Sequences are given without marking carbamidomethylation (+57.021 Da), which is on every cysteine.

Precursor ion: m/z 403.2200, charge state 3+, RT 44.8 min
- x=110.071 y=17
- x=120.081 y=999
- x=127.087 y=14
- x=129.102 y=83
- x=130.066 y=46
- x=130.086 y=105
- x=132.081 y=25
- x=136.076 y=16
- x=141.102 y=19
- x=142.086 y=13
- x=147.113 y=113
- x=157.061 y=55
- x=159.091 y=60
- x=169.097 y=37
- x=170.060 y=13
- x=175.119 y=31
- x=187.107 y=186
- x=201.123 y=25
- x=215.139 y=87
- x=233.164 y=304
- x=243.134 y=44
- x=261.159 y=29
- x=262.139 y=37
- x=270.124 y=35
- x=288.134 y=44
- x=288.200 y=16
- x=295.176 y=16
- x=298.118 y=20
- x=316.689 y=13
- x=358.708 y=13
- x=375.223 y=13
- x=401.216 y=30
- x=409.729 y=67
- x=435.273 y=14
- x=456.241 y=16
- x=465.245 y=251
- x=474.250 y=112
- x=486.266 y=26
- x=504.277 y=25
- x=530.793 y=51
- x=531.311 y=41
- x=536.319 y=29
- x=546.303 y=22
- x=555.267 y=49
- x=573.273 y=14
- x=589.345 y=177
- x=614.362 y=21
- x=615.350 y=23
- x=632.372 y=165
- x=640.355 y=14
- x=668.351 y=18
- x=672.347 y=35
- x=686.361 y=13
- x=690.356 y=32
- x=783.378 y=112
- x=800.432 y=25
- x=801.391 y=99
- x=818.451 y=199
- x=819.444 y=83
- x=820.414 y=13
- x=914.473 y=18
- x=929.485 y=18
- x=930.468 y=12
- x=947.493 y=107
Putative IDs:
1) FIEWTRLDK | 99%
Modifications: none | Calculated monoisotopic mass: 1206.6397 Da | Mass error: -1.3 ppm | Share of listed intensity explained: 69%
Annotated peaks: {"120.08": "immonium F", "129.10": "y1-18", "130.09": "y1-17", "147.11": "y1", "159.09": "immonium W", "215.14": "IE-28 internal", "233.16": "a2", "243.13": "IE internal", "261.16": "b2", "262.14": "y2", "270.12": "WT-18 internal", "288.13": "WT internal", "316.69": "y5^2+", "375.22": "y3", "401.22": "y6-17^2+", "409.73": "y6^2+", "465.25": "b7-17^2+", "474.25": "y7^2+", "486.27": "TRLD internal", "530.79": "y8^2+", "573.27": "EWTR internal", "614.36": "y5-18", "615.35": "y5-17", "632.37": "y5", "818.45": "y6", "929.49": "b7-17", "930.47": "y7-17", "947.49": "y7"}

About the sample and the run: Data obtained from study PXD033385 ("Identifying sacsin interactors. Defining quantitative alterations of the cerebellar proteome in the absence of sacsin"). The study covers Homo sapiens and Mus musculus. The sample: strain: C57BL/6; material: cerebellum; genotype: Sacs knockout; extract: whole tissue lysate (8 M urea); method: Orbitrap Exploris 480. Proteolysis: trypsin. The fragments were produced by HCD.